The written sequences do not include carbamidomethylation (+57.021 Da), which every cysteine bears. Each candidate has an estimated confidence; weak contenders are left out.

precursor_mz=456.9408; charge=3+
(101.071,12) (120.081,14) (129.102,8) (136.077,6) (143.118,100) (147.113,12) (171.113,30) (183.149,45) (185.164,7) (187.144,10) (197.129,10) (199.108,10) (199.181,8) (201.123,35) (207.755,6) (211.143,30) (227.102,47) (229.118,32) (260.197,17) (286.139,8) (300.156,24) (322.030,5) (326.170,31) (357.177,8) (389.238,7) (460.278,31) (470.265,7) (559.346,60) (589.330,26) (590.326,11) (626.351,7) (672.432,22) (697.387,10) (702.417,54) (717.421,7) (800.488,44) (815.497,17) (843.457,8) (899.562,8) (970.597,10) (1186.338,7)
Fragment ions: 147.11 (y(1)); 260.20 (y(2)); 389.24 (y(3)); 460.28 (y(4)); 559.35 (y(5)); 672.43 (y(6)); 800.49 (y(8)); 899.56 (y(9)); 970.60 (y(10)); 171.11 (b(2)); 286.14 (b(3)); 470.27 (b(5)); 626.35 (b(7)); 697.39 (b(8)); 129.10 (y(1)-H2O); 143.12 (a(2)); 201.12 (int ID-CO); 229.12 (int ID); 300.16 (int DLA)
What it could be: {"GIDLAVGAIVAELK": "very strong, 99%"}
Monoisotopic mass: 1367.8024 Da; Error: -1.3 ppm; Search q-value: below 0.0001; Residues whose order the peaks leave open: G1-I2

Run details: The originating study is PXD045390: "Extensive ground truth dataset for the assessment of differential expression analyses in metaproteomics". Peptides were generated by digestion with trypsin. Instrument = Orbitrap Exploris 480; fragmentation = HCD.